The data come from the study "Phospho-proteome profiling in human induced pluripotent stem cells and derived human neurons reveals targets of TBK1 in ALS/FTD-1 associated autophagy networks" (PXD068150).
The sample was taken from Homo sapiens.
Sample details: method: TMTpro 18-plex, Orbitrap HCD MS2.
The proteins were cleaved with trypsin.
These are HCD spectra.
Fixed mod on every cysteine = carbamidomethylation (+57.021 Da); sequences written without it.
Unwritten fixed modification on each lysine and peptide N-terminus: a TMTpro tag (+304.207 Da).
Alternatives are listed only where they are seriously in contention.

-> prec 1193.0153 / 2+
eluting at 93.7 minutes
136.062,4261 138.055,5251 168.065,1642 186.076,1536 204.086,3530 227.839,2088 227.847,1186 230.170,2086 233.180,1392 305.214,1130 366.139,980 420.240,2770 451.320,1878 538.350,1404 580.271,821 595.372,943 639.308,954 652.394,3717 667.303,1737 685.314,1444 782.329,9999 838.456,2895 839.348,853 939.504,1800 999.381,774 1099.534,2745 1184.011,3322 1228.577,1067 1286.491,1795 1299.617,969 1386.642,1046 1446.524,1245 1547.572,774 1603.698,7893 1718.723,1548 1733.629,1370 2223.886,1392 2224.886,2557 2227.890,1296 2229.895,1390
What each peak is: 451.320 [y1 +K], 538.350 [y2 +S], 595.372 [y3 +G], 652.394 [y4 +G], 838.456 [y6 +GE], 939.504 [y7 +T], 1099.534 [y8 +C], 1228.577 [y9 +E], 1299.617 [y10 +A], 1386.642 [y11 +S], 1603.698 [y13 +GC], 1718.723 [y14 +N(deam)], 420.240 [b1 +D], 580.271 [b2 +C], 667.303 [b3 +S], 782.329 [b4 +N(deam)], 839.348 [b5 +G], 999.381 [b6 +C], 1286.491 [b9 +SAE], 1446.524 [b10 +C], 1547.572 [b11 +T], 1733.629 [b13 +GE], 685.314 [y11-17^2], 639.308 [a3], 1184.011 [prec-18^2], 305.214 [tag ion]
Candidates: {"DCSN(deam)GCSAECTGEGGSK": 0.99}
Chemical formula: C79[13C]14H151N23[15N]4O39S3; Calculated monoisotopic mass: 2384.0176 Da; Mass error: -0.6 ppm; Matched intensity: 65%; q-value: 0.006; Organism: Homo sapiens; Neutral mass: 2384.016 Da